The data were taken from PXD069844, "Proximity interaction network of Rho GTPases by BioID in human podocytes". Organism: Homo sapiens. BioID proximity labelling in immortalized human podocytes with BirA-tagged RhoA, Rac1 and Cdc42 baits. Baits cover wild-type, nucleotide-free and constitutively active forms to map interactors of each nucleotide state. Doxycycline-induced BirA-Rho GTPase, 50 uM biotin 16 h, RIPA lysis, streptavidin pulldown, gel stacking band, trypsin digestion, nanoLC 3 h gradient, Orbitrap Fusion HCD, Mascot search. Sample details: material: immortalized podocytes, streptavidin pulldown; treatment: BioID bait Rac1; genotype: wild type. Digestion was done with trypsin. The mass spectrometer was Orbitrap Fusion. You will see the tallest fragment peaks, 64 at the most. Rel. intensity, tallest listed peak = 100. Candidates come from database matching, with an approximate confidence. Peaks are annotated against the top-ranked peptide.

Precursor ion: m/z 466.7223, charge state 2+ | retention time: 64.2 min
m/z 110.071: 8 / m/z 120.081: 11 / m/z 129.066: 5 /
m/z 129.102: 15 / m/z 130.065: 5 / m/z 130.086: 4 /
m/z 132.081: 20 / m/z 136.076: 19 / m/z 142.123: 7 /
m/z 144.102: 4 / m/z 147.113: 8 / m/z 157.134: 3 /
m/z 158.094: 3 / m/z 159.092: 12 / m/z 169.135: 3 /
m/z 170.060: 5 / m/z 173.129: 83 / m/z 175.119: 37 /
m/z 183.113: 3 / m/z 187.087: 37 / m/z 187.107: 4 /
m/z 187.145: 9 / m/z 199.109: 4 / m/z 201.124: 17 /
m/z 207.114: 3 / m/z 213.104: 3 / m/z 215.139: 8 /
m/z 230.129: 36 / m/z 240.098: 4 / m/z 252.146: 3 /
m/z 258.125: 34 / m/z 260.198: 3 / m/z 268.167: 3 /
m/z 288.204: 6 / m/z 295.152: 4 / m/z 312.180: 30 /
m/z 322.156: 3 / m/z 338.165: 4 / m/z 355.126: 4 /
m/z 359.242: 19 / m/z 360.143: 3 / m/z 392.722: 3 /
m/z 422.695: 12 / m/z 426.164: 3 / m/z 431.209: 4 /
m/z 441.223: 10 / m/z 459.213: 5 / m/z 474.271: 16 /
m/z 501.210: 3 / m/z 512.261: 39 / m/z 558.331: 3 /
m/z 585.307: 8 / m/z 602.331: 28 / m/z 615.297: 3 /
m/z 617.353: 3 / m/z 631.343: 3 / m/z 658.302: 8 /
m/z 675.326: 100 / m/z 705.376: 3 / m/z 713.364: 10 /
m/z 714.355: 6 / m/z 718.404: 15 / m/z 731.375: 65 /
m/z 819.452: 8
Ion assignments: y5 at 675.33, y4 at 512.26, y1 at 175.12, a2 at 230.13, b2 at 258.13, y2 at 312.18, Imm-Y at 136.08, y6-NH3 2+ at 422.70, Imm-W at 159.09, y3 at 441.22, Imm-H at 110.07, y5-NH3 at 658.30, y2-NH3 at 295.15, y6 2+ at 431.21, y5 2+ at 338.17, internal-YAEH at 501.21, y1-NH3 at 158.09
Peptide call: AWYAEHR
Confidence: 99%
Mods: none | Molecular formula: C43H57N13O11 | Monoisotopic mass: 931.4300 Da | Error: -0.0 ppm | Cleavages seen: 6 of 6 | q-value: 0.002 | Protein match: Merlin (NF2, P35240) | Taxon: Homo sapiens | Observed mass: 931.430 Da | Order taken from the database: none